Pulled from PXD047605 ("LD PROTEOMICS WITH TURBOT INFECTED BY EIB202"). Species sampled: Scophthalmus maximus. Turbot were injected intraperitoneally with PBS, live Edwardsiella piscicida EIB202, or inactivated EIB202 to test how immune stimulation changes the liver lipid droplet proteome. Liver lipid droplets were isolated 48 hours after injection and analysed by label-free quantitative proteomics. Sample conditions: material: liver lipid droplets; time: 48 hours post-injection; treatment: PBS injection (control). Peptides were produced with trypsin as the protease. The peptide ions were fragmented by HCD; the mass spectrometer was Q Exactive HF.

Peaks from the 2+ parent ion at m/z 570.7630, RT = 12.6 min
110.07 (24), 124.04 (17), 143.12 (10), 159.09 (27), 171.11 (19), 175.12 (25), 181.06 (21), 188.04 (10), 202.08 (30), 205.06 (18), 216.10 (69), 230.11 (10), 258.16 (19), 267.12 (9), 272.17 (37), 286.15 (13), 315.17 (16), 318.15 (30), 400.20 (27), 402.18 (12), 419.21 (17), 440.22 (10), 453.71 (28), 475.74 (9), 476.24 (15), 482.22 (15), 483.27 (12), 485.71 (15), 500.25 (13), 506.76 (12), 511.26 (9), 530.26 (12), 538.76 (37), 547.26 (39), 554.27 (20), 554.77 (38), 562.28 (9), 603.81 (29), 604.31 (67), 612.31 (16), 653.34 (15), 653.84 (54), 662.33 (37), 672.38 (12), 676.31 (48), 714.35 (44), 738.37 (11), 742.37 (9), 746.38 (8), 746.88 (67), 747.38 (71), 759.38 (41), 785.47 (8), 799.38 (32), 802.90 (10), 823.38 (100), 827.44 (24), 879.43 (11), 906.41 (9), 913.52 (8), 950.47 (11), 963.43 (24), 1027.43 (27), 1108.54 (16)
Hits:
1. LGM[Oxidation]FEQM[Oxidation]PR, 99%
PTMs: oxidation on M3 and oxidation on M7
Elemental formula: C48H77N13O15S2
Mass error: +1.0 ppm
Matched intensity: 34%
Bonds covered: 8 of 8
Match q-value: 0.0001
Neutral mass: 1139.511 Da
Fragment annotation: 143.12 a2 | 171.11 b2 | 175.12 y1 | 272.17 y2 | 318.15 b3 | 419.21 y3 | 453.71 y7-CH4SO 2+ | 483.27 y4-CH4SO | 485.71 y7 2+ | 538.76 precursor-CH4SO 2+ | 547.26 y4 | 612.31 y5-CH4SO | 676.31 y5 | 759.38 y6-CH4SO | 823.38 y6 | 906.41 y7-CH4SO | 963.43 y8-CH4SO | 1027.43 y8
Likely interfering peptide: AASLHWTAER, 2+, precursor 571.30. Ions: 230.11 b3 | 476.24 y4 | 662.33 y5 | 799.38 y6